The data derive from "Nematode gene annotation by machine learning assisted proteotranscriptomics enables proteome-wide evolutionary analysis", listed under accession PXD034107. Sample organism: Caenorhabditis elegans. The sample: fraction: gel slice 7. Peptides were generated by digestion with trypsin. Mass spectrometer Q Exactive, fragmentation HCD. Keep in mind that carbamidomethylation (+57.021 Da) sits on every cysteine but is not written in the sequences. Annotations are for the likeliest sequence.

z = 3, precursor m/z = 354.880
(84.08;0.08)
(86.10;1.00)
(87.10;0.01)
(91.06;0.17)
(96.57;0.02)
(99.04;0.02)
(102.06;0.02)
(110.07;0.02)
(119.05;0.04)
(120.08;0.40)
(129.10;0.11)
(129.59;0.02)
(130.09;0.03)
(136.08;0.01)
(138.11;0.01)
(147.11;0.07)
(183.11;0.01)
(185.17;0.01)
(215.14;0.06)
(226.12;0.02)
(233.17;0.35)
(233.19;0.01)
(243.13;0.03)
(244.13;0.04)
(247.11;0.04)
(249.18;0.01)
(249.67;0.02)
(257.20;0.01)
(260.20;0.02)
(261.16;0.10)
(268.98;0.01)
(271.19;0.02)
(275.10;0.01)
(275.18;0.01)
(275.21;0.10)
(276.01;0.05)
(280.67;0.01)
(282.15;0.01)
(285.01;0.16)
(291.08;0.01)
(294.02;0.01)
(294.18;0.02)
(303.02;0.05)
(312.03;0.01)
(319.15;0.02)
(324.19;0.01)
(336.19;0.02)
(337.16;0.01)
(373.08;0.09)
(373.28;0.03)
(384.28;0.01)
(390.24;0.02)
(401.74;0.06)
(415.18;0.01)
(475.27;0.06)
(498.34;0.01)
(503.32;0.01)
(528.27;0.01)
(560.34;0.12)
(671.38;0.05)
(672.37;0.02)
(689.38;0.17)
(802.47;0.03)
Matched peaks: 84.08 = imm K-NH3; 86.10 = imm L/I; 102.06 = imm E; 120.08 = imm F; 129.10 = y1-H2O; 129.59 = y2-NH3 2+; 130.09 = y1-NH3; 138.11 = y2 2+; 147.11 = y1; 215.14 = internal LE-CO; 233.17 = a2; 243.13 = internal LE; 244.13 = internal DK; 257.20 = y2-H2O; 261.16 = b2; 275.21 = y2; 280.67 = y5 2+; 336.19 = y6-H2O 2+; 390.24 = y3; 401.74 = y7 2+; 415.18 = internal EGLD; 475.27 = y8 2+; 503.32 = y4; 560.34 = y5; 671.38 = y6-H2O; 689.38 = y6; 802.47 = y7
First choice: IFLEGLDKK, 99%
Modifications: none; Explained intensity: 74%; Backbone bonds with an ion: 8 of 8; Residues whose order the peaks leave open: none